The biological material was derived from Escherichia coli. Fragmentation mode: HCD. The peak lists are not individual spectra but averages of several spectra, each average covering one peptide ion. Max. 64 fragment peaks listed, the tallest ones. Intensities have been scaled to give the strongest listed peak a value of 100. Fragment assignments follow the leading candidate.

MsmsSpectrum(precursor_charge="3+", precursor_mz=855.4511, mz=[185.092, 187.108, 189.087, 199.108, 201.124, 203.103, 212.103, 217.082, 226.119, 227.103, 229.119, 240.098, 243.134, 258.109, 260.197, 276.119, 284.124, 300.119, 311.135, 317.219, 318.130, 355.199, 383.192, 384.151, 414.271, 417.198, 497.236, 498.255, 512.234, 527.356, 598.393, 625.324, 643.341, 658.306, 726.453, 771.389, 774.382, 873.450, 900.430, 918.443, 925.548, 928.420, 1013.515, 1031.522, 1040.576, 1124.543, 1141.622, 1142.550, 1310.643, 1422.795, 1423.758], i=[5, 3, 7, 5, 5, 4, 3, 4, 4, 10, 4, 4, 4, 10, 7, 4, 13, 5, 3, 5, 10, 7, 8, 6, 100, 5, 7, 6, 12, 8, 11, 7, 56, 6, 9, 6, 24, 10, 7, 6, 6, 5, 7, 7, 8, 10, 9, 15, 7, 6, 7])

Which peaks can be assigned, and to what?
* 260.197 = y2 +IK
* 317.219 = y3 +G
* 414.271 = y4 +P
* 527.356 = y5 +I
* 598.393 = y6 +A
* 726.453 = y7 +Q
* 925.548 = y9 +AQ
* 1040.576 = y10 +D
* 1141.622 = y11 +T
* 1422.795 = y14 +PAL
* 189.087 = b2 +TS
* 276.119 = b3 +S
* 928.420 = b9
* 1142.550 = b11 +TL
* 1310.643 = b13 +PA
* 258.109 = b3-H2O
* 900.430 = a9
* 217.082 = internal-TD
* 498.255 = internal-PALTD

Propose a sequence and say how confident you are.
TSSMGDVLHTLPALTDAQQAIPGIK, 99%